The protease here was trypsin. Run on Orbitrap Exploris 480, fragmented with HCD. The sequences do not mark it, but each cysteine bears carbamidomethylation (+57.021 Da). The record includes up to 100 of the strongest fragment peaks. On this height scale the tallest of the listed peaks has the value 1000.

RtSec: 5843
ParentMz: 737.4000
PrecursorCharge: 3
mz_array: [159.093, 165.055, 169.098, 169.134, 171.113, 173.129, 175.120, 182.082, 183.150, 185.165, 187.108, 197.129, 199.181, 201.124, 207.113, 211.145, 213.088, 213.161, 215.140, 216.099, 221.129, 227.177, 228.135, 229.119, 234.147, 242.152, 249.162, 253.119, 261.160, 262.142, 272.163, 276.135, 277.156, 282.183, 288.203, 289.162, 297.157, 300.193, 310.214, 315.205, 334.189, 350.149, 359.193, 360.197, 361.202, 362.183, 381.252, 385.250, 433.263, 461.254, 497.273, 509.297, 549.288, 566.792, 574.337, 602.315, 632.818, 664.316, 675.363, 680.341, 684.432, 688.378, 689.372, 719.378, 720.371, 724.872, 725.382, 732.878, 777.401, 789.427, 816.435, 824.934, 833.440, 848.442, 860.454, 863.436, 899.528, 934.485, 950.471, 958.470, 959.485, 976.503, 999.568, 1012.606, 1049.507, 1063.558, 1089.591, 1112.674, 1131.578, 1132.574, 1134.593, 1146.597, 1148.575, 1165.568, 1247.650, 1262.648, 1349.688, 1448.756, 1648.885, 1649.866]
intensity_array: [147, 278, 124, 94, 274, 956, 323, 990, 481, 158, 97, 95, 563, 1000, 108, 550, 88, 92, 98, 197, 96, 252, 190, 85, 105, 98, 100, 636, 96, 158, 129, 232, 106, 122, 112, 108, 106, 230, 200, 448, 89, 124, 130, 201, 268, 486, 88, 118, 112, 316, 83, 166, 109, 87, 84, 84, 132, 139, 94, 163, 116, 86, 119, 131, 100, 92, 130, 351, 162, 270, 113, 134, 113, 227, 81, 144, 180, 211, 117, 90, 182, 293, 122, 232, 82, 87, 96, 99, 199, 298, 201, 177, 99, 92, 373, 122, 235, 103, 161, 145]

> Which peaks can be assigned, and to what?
{"y1": 182.08, "y2": 253.12, "b2": 201.12, "b3": 300.19, "b6": 602.32, "b14^2+": 732.88, "b15^2+": 789.43, "b16": 1648.89, "b16^2+": 824.93, "y13-NH3^2+": 689.37, "b3-H2O": 282.18, "b5-H2O": 497.27, "b12-H2O": 1247.65, "a2": 173.13, "internal PAQ": 297.16, "internal PLV": 310.21, "internal APLV": 381.25}

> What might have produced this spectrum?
{"TVVSQSLTQSHPAQIAPLVAY": "secure, 99%"}

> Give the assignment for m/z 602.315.
Assignment for m/z 602.315: b6, i.e. the first 6 residues (TVVSQS), charge 1+.